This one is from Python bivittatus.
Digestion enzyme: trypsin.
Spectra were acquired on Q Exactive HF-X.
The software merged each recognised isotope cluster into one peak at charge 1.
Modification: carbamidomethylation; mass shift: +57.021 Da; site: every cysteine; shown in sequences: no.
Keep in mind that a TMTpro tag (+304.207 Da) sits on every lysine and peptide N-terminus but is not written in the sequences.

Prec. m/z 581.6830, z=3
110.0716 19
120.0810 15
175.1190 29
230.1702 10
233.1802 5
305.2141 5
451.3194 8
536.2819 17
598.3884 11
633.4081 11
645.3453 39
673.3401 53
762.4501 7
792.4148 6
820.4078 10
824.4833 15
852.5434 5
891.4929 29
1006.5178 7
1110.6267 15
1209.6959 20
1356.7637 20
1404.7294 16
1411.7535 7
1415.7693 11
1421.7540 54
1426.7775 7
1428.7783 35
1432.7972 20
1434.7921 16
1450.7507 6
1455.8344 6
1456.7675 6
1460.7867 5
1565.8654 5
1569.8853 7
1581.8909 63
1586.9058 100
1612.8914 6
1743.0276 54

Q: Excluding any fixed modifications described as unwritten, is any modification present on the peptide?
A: No, none.

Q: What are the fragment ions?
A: 175.12 [y1 +R]; 633.41 [y5]; 762.45 [y6 +E]; 891.49 [y7 +E]; 1006.52 [y8 +D]; 852.54 [b2 +KD]; 1110.63 [b4 +EE]; 1209.70 [b5 +V]; 1356.76 [b6 +F]; 1455.83 [b7 +V]; 1743.03 [precursor]; 120.08 [immonium F]; 305.21 [intact tag]

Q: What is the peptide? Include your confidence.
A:
  KDEEVFVIR 99%

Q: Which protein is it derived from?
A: Xin actin-binding repeat-containing protein 1-like (LOC103065898, A0A9F5MTW9), residues 907 to 915.

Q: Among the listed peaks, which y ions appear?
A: y1, y5, y6, y7 and y8.

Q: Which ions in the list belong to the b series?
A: b2, b4, b5, b6 and b7.